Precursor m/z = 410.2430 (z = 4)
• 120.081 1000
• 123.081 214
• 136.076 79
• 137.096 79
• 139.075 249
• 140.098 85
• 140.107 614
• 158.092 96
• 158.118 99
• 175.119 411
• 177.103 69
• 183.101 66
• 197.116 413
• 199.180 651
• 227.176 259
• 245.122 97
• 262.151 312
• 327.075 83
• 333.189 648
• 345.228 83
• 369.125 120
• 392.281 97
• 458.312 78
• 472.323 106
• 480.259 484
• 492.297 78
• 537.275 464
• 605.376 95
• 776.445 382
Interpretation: ILAGILHLGNVGFASR (prob. 90%)
Modifications: none; Elemental formula: C75H124N22O19; Calculated monoisotopic mass: 1636.9413 Da; Cleavages seen: 6 of 15; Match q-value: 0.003; Protein's organism: Mus musculus; Neutral mass: 1636.943 Da
Fragment matches: 175.119 y1, 262.151 y2, 333.189 y3, 480.259 y4, 537.275 y5, 227.176 b2, 158.092 y1-NH3, 245.122 y2-NH3, 199.180 a2, 120.081 Imm-F

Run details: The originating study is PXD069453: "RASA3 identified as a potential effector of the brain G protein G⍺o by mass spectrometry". Sample origin: Mus musculus. Whole brain lysate pretreated with GDP or GTPγS; anti-Gαo or control IgG crosslinked-bead IP; short SDS-PAGE gel plug, in-gel trypsin digestion; nanoACQUITY UPLC C18, Q Exactive Plus DDA HCD. Conditions of this sample: material: whole brain lysate immunoprecipitate; treatment: anti-Gαo IP, GTPγS; dose: 100 µM nucleotide; extract: gel plug in-gel tryptic digest. Peptides were produced with trypsin as the protease. MS/MS acquired on Q Exactive Plus.